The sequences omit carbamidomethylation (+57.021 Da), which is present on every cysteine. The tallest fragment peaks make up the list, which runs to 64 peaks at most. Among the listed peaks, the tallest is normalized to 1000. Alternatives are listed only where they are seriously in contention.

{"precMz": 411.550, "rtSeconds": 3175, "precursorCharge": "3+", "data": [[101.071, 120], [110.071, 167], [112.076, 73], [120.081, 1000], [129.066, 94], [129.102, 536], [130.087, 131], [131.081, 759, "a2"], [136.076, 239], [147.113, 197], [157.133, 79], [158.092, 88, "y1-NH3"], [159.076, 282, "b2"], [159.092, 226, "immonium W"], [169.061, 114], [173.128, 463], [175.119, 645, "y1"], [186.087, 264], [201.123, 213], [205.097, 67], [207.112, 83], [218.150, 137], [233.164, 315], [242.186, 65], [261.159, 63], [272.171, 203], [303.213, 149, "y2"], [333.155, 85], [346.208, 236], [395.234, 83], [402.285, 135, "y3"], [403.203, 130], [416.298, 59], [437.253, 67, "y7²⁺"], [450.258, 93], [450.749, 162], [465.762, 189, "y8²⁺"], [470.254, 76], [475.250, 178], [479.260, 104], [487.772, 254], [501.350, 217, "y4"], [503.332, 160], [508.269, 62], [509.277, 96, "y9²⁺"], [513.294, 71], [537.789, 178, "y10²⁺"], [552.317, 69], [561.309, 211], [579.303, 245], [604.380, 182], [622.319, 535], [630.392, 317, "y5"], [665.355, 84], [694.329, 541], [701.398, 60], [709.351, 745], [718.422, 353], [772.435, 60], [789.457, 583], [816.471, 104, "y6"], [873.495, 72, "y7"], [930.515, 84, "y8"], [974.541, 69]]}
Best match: SAGSGGWEVVKR (secure)
PTMs: none | Formula: C53H85N17O17 | Share of listed intensity explained: 26% | Bonds covered: 10 of 11 | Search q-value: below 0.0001 | Taxon: Mus musculus | Precursor neutral mass: 1231.628 Da
Likely interfering peptide: IFGQANTSLKR [z=3] - b2 = 261.159 | y3 = 416.298 | y4 = 503.332 | y5 = 604.380 | y6 = 718.422 | y7 = 789.457 | y9 = 974.541

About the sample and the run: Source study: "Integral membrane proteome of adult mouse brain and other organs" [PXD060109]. Material from Mus musculus was analysed. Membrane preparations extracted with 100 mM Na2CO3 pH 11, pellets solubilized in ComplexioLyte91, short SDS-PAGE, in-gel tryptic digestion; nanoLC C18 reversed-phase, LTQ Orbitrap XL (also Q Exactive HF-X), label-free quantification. Experimental condition: genotype: wild type; material: spleen; extract: integral membrane fraction (carbonate-extracted); time: adult. Protein digestion was performed with trypsin.